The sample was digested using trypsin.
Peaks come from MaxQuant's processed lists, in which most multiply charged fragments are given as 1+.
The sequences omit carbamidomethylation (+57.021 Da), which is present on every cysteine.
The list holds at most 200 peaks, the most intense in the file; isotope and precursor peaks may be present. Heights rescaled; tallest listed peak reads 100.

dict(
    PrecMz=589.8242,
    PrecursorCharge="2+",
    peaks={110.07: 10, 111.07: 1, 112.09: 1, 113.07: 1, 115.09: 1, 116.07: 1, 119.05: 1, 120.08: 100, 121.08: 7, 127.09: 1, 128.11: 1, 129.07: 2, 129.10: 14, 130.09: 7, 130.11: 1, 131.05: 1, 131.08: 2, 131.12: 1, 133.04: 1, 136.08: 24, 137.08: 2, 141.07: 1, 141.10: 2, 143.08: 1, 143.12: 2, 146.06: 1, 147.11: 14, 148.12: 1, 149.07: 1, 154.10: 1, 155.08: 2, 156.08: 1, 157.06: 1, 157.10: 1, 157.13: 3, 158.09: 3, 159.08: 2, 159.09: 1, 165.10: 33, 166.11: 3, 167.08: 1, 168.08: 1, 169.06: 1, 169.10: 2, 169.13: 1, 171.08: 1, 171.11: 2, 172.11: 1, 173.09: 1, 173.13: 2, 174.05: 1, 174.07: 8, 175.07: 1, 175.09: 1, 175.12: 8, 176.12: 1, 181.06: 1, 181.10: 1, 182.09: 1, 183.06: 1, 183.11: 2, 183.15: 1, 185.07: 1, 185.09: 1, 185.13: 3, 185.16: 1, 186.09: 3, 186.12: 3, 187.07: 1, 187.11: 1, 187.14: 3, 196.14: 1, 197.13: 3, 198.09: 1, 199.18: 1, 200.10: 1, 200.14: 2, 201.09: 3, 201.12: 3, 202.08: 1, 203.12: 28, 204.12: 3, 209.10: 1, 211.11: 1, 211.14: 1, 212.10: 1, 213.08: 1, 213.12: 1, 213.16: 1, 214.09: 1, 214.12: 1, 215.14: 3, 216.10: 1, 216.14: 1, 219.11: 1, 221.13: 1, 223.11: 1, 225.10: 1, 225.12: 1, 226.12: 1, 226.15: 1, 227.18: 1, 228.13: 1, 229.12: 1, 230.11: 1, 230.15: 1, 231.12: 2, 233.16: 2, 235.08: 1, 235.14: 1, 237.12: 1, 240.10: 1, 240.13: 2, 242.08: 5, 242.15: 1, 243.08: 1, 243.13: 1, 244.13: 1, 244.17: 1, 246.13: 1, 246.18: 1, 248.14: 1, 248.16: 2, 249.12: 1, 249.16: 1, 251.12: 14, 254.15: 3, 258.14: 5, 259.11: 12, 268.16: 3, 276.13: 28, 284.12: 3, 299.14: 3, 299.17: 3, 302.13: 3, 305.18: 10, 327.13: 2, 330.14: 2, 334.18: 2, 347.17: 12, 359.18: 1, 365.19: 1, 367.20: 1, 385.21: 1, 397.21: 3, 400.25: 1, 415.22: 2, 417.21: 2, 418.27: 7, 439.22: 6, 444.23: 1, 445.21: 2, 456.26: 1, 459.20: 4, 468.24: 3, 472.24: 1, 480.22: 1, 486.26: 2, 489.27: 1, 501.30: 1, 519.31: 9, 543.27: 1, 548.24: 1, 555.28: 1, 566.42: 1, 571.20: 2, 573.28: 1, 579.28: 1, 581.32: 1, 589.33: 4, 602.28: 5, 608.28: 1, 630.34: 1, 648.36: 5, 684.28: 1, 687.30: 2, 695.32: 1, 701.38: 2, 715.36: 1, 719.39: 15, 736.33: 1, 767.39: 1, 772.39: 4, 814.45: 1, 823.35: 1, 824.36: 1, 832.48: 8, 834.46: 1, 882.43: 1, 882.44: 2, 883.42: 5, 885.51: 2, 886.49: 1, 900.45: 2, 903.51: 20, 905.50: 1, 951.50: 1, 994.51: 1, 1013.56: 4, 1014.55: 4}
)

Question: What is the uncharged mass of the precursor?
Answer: Computed: 1177.634 Da. Method: (m/z − 1.00728) × 2.

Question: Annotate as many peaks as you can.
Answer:
m/z 147.11: y1 +K
m/z 248.16: y2 +T
m/z 305.18: y3 +G
m/z 418.27: y4 +L
m/z 519.31: y5 +T
m/z 648.36: y6 +E
m/z 719.39: y7 +A
m/z 832.48: y8 +I
m/z 903.51: y9 +A
m/z 276.13: b2 +FQ
m/z 347.17: b3 +A
m/z 129.10: y1-H2O
m/z 130.09: y1-NH3
m/z 230.15: y2-H2O
m/z 400.25: y4-H2O
m/z 501.30: y5-H2O
m/z 630.34: y6-H2O
m/z 701.38: y7-H2O
m/z 885.51: y9-H2O
m/z 886.49: y9-NH3
m/z 1013.56: y10-H2O
m/z 1014.55: y10-NH3
m/z 259.11: b2-NH3
m/z 330.14: b3-NH3
m/z 248.14: a2
m/z 131.08: internal-GT-CO
m/z 141.07: internal-GT-H2O
m/z 143.12: internal-LG-CO
m/z 157.13: internal-AI-CO
m/z 159.08: internal-GT
m/z 171.11: internal-LG
m/z 172.11: internal-QA-CO
m/z 173.09: internal-AE-CO
m/z 185.13: internal-AI
m/z 187.14: internal-TL-CO
m/z 197.13: internal-TL-H2O
m/z 200.10: internal-QA
m/z 201.09: internal-AE
m/z 215.14: internal-TL
m/z 284.12: internal-AET-H2O
m/z 302.13: internal-AET
m/z 385.21: internal-AIAE
m/z 120.08: imm(F)
m/z 121.08: imm(F) M+1
m/z 130.11: y1-H2O M+1
m/z 148.12: y1 M+1
m/z 249.16: y2 M+1

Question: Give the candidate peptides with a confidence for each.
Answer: FQAIAETLGTK 99%